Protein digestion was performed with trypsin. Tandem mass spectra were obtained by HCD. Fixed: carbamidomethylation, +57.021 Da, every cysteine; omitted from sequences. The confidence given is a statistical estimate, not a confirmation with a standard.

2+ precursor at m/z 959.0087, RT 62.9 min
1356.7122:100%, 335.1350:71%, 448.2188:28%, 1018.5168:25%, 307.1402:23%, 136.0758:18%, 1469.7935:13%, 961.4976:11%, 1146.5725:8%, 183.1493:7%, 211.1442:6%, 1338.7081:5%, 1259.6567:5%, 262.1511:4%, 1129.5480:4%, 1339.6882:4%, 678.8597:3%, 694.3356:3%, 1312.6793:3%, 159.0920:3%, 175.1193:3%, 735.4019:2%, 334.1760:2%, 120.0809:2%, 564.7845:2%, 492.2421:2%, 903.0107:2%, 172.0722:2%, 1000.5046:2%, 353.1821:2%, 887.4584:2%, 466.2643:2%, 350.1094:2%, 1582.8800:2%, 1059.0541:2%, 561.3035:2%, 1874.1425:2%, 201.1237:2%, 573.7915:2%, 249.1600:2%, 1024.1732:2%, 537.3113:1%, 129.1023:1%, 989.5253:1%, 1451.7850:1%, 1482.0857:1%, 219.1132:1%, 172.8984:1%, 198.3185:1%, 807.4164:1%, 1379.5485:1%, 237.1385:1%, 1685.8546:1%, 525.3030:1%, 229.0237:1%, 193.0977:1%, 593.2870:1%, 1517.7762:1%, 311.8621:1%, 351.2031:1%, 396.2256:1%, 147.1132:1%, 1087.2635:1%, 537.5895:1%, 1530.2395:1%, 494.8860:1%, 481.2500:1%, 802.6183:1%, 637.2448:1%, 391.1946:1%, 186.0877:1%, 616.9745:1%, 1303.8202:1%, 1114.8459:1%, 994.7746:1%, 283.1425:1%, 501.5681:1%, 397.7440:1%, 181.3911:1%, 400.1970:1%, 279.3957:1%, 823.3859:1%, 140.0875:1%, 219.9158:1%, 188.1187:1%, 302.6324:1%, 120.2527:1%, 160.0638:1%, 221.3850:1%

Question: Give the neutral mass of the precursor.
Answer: With 1.00728 as the proton mass, (m/z − 1.00728) × 2 = 1916.003 Da.

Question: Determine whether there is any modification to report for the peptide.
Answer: Yes, the peptide is modified: carbamylation on the N-terminus.

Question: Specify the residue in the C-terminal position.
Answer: R = arginine.

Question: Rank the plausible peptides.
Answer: [Carbamyl]-AGYIIPLQGPGLTTTESR (very strong)

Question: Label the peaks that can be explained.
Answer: 175.1193 is y1 +R, 262.1511 is y2 +S, 391.1946 is y3 +E, 492.2421 is y4 +T, 593.2870 is y5 +T, 694.3356 is y6 +T, 807.4164 is y7 +L, 961.4976 is y9 +PG, 481.2500 is y9^2, 1018.5168 is y10 +G, 1146.5725 is y11 +Q, 573.7915 is y11^2, 1259.6567 is y12 +L, 1356.7122 is y13 +P, 678.8597 is y13^2, 1469.7935 is y14 +I, 735.4019 is y14^2, 1582.8800 is y15 +I, 172.0722 is b2 +[Carbamyl]-AG, 335.1350 is b3 +Y, 448.2188 is b4 +I, 561.3035 is b5 +I, 1000.5046 is y10-H2O, 1129.5480 is y11-NH3, 564.7845 is y11-H2O^2, 1338.7081 is y13-H2O, 1339.6882 is y13-NH3, 1451.7850 is y14-H2O, 307.1402 is a3, 183.1493 is internal IP-CO, 186.0877 is internal QG, 211.1442 is internal IP, 283.1425 is internal QGP, 334.1760 is internal GYI, 396.2256 is internal PLQG, 136.0758 is imm. Y

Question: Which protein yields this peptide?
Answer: Lysosomal alpha-glucosidase (GAA, P10253), residues 820 to 837.

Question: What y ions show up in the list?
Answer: y1, y2, y3, y4, y5, y6, y7, y9, y10, y11, y12, y13, y14 and y15.